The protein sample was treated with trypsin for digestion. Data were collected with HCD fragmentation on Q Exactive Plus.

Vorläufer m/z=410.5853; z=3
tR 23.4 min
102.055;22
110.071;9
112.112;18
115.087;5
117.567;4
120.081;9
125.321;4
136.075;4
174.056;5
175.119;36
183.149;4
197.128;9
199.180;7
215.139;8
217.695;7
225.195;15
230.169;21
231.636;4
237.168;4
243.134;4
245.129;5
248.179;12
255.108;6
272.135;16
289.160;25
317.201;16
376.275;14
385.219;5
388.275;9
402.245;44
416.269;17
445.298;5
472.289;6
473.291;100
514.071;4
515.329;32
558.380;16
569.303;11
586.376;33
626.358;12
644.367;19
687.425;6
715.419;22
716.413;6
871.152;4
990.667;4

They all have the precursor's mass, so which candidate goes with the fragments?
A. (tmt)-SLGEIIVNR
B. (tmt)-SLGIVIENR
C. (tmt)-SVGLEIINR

C, sequence (tmt)-SVGLEIINR. The b and y ions that match come to 3 for A, 3 for B and 10 for C.

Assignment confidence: 0.99
Assigned peaks:
- Imm-E, 102.055
- y1, 175.119
- int LE-CO, 215.139
- whole tag, 230.169
- int LE, 243.134
- y2-NH3, 272.135
- y2, 289.160
- b1, 317.201
- y3-NH3, 385.219
- a2, 388.275
- y3, 402.245
- b2, 416.269
- a3, 445.298
- b3, 473.291
- y4, 515.329
- a4, 558.380
- b4, 586.376
- y5-H2O, 626.358
- y5, 644.367
- a5, 687.425
- b5, 715.419